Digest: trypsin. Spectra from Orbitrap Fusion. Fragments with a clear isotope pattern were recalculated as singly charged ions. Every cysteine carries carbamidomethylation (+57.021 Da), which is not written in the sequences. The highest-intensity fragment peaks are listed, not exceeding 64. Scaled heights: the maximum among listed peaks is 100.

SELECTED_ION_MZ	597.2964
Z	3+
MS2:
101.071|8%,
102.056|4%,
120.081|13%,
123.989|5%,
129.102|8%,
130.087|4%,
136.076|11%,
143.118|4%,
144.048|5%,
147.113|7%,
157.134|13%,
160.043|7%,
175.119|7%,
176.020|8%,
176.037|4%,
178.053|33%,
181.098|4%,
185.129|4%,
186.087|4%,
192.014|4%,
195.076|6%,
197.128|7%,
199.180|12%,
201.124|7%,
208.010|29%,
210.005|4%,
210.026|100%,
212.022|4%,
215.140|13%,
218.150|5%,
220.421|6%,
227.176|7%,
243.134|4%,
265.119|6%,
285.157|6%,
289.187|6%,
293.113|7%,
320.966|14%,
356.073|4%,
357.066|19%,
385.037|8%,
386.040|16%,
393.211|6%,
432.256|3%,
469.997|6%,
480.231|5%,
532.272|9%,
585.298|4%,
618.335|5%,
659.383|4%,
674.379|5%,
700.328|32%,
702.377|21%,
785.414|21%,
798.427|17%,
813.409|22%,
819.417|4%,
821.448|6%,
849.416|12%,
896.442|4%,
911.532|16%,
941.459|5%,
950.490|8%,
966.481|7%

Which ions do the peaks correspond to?
y1 +K (147.113) | y2 +A (218.150) | y3 +A (289.187) | y5 +NE (532.272) | y7 +GL (702.377) | y8 +M(ox) (849.416) | b6 (700.328) | b7 +I (813.409) | b8 +Q (941.459) | y1-H2O (129.102) | y1-NH3 (130.087) | y9-H2O^2 (480.231) | a2 (201.124) | a7 (785.414) | GLN internal (285.157) | immonium Q (101.071) | immonium E (102.056)

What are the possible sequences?
DIREEGIQM(ox)GLNEAAK (0.99)

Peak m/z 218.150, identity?
The signal at m/z 218.150 is annotated y2: the last 2 residues (AK), charge 1+.

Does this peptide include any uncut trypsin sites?
1 missed: after R3.

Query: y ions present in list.
y1, y2, y3, y5, y7 and y8.